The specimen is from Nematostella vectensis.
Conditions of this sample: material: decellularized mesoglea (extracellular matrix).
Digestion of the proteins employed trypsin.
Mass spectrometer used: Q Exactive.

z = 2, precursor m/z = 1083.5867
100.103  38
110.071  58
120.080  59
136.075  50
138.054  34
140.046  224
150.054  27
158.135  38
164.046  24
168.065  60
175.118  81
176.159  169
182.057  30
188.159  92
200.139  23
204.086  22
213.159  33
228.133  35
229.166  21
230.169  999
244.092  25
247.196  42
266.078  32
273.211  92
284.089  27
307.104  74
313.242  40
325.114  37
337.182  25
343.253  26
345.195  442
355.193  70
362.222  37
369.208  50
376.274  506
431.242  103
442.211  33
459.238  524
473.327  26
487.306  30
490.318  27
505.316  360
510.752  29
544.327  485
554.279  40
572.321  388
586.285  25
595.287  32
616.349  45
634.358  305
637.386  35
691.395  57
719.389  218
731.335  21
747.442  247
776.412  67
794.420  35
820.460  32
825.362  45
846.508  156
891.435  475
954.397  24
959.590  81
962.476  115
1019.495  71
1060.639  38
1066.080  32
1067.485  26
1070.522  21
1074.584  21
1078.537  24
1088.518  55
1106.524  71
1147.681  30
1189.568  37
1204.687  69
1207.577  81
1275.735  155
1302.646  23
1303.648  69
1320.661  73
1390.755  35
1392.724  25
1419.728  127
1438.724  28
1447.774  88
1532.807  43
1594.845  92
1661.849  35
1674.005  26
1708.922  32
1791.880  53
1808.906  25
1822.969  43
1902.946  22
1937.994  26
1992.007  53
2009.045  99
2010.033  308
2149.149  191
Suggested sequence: (tmt)-DNIFGDAGSTIVIEEK(tmt) (0.99)
Mods: a TMT 6/10/11-plex tag on the N-terminus and a TMT 6/10/11-plex tag on K16; Elemental formula: C90[13C]8H158N20[15N]2O32; Theoretical neutral mass: 2165.1622 Da; Precursor error: -1.5 ppm; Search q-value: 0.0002; From protein: Trifunctional purine biosynthetic protein adenosine-3 (NEMVEDRAFT_v1g114087, A7SD96); Location: 179-194; Species: Nematostella vectensis; Measured neutral mass: 2165.159 Da; Order not shown by the fragments: none
Marked peaks:
F immonium: 120.080
int NI-CO: 200.139
int IV: 213.159
int NI: 228.133
cleaved tag: 230.169
int GDA: 244.092
b1: 345.195
y1: 376.274
a2: 431.242
b2-NH3: 442.211
b2: 459.238
y2-H2O: 487.306
y2: 505.316
a3: 544.327
b3: 572.321
y3-H2O: 616.349
y3: 634.358
a4: 691.395
b4: 719.389
y4: 747.442
b5: 776.412
y5: 846.508
b6: 891.435
y6: 959.590
b7: 962.476
b8: 1019.495
y7: 1060.639
precursor-H2O²⁺: 1074.584
a9: 1078.537
b9-H2O: 1088.518
b9: 1106.524
y8: 1147.681
b10-H2O: 1189.568
y9: 1204.687
b10: 1207.577
y10: 1275.735
b11-H2O: 1302.646
b11: 1320.661
y11: 1390.755
b12: 1419.728
y12: 1447.774
b13: 1532.807
y13: 1594.845
b14: 1661.849